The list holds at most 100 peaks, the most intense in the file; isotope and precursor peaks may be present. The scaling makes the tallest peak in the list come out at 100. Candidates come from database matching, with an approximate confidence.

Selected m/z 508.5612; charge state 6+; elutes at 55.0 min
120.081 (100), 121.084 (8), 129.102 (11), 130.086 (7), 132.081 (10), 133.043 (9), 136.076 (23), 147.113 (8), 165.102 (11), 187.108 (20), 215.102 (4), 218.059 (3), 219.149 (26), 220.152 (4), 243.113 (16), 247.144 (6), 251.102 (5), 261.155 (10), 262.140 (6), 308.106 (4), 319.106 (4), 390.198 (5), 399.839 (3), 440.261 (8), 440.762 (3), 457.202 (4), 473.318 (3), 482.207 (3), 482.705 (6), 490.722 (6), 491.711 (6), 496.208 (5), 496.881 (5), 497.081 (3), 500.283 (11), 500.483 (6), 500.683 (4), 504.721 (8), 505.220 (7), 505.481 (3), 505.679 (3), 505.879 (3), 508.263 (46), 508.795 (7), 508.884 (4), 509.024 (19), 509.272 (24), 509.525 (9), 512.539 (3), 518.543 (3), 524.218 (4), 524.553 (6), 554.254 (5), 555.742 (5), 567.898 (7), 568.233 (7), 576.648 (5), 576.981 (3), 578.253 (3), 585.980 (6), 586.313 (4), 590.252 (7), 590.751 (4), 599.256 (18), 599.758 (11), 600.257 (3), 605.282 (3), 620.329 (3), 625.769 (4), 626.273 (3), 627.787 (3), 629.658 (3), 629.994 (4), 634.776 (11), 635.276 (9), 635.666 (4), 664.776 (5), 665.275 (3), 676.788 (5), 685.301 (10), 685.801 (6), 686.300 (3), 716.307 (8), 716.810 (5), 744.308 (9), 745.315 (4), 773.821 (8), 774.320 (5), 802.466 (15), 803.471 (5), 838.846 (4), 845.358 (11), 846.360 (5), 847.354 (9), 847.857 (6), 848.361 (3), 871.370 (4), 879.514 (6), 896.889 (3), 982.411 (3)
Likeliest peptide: VFC[Carbamidomethyl]GTSSHQIHVFDYASGAHTGC[Carbamidomethyl]HEGGK, 0.99
Chemical formula: C130H188N40O42S2
Calculated monoisotopic mass: 3045.3246 Da
Error: -0.4 ppm
Share of listed intensity explained: 53%
Backbone bonds with an ion: 14 of 27
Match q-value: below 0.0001
Source protein: Uncharacterized protein LOC113498449 (LOC113498449, A0A7E5W0W7)
Residues: 1462-1489
Residues the ladder does not order: V1-F2, C3-H11, G18-A19, G22-H24
Labelled peaks: [(120.081, "Imm-F"), (219.149, "a2"), (136.076, "Imm-Y"), (187.108, "y2-NH3"), (599.256, "y12^2"), (634.776, "y13^2"), (845.358, "y8"), (599.758, "y12^2 iso1"), (129.102, "y1-H2O"), (261.155, "y3"), (133.043, "Imm-C(cam)"), (847.354, "y16^2"), (744.308, "y7"), (635.276, "y13^2 iso1"), (147.113, "y1"), (773.821, "y15^2"), (716.307, "y14^2"), (121.084, "Imm-F iso1"), (130.086, "y1-NH3"), (590.252, "y12-H2O^2"), (847.857, "y16^2 iso1"), (491.711, "y9^2"), (482.705, "y9-H2O^2"), (247.144, "b2"), (716.810, "y14^2 iso1"), (846.360, "y8 iso1"), (390.198, "y4"), (555.742, "y11^2"), (774.320, "y15^2 iso1"), (745.315, "y7 iso1"), (838.846, "y16-NH3^2"), (625.769, "y13-H2O^2"), (220.152, "a2 iso1"), (308.106, "internal-FC[Carbamidomethyl]"), (590.751, "y12-H2O^2 iso1"), (319.106, "internal-C[Carbamidomethyl]GT"), (896.889, "y17^2"), (600.257, "y12^2 iso2"), (627.787, "b11^2"), (218.059, "internal-C[Carbamidomethyl]G"), (626.273, "y13-H2O^2 iso1"), (982.411, "y9"), (399.839, "y12^3"), (848.361, "y16^2 iso2")]

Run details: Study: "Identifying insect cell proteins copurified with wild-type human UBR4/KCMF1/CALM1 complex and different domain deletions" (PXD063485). The sample was taken from Trichoplusia ni. Conditions of this sample: strain: High Five cells; material: purified recombinant human UBR4/KCMF1/CALM1 complex with copurified insect proteins; extract: HisTrap affinity and size-exclusion purification. Proteolysis was carried out with trypsin. These are HCD spectra acquired on Orbitrap Exploris 480.